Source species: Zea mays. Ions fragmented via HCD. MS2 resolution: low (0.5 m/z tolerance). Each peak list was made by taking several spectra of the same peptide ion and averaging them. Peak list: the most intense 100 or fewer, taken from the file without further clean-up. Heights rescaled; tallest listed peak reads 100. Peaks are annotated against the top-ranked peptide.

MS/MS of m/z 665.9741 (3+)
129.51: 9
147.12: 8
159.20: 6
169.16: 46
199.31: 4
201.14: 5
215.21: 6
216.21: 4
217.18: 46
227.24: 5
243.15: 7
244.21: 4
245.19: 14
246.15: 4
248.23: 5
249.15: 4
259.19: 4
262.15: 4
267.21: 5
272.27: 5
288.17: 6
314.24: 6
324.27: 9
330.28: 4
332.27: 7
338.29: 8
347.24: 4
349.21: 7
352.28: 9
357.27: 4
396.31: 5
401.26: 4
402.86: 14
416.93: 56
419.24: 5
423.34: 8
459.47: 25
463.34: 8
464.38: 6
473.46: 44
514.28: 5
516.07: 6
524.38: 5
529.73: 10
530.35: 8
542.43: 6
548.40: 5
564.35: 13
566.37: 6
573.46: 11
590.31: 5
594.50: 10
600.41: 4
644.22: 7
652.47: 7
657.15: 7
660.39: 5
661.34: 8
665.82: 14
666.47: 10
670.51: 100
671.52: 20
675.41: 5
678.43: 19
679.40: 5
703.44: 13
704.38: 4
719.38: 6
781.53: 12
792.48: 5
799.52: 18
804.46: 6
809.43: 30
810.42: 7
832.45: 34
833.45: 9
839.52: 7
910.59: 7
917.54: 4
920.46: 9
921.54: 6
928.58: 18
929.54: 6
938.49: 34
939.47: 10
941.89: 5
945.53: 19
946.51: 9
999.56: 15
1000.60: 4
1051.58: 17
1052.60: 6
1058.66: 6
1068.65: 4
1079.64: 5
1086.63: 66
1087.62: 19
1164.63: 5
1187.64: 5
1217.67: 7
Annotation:
* 416.93 = b7^2+
* 473.46 = b8^2+
* 832.45 = b7
* 938.49 = y8
* 809.43 = y7
* 678.43 = y6
* 945.53 = b8
* 1051.58 = y9
* 245.19 = y2-17
* 703.44 = b6
* 564.35 = y5
* 594.50 = b10^2+
* 939.47 = y8 M+1
* 529.73 = b9^2+
* 920.46 = y8-18
* 833.45 = b7 M+1
* 946.51 = b8 M+1
* 352.28 = b6^2+
* 661.34 = y6-17
* 463.34 = y4
* 147.12 = y1
* 349.21 = y3
* 810.42 = y7 M+1
* 332.27 = y3-17
* 566.37 = b5
* 921.54 = y8-18 M+1
* 1052.60 = y9 M+1
* 1058.66 = b9
* 548.40 = b5-18
* 1187.64 = b10
* 272.27 = a3
* 1164.63 = y10
* 679.40 = y6 M+1
* 704.38 = b6 M+1
* 262.15 = y2
Match: LGEHEHELLEMNTNSDK (0.99)
PTMs: none
Formula: C82H130N24O32S
Calculated mass: 1994.9004 Da
Intensity explained: 39%
Bonds covered: 12 of 16